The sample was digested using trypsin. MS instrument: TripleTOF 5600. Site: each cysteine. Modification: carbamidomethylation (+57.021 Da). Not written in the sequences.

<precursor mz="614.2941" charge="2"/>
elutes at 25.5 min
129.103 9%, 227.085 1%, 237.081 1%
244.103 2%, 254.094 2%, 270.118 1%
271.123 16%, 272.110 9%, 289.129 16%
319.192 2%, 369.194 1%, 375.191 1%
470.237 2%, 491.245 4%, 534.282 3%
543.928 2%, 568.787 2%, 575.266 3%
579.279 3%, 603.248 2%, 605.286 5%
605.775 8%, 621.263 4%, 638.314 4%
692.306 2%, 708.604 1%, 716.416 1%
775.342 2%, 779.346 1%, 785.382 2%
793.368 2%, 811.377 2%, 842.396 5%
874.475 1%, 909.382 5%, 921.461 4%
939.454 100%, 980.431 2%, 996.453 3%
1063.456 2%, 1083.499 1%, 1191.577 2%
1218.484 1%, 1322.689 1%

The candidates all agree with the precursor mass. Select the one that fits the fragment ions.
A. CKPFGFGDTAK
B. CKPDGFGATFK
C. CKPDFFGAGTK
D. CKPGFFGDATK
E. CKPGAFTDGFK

Selected: D, CKPGFFGDATK. Matched b and y ions stand at 9 for A, 5 for B, 6 for C, 11 for D and 6 for E.

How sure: 99%
Identified fragments:
y3	319.192
y5	491.245
y6	638.314
y7	785.382
y8	842.396
y9	939.454
y9 2+	470.237
y10 2+	534.282
b2	289.129
b8	909.382
b9	980.431
y1-H2O	129.103
y9-H2O	921.461
b2-H2O	271.123
b2-NH3	272.110
b10-H2O	1063.456
prec-H2O 2+	605.286
prec-NH3 2+	605.775
internal PGFFGD	621.263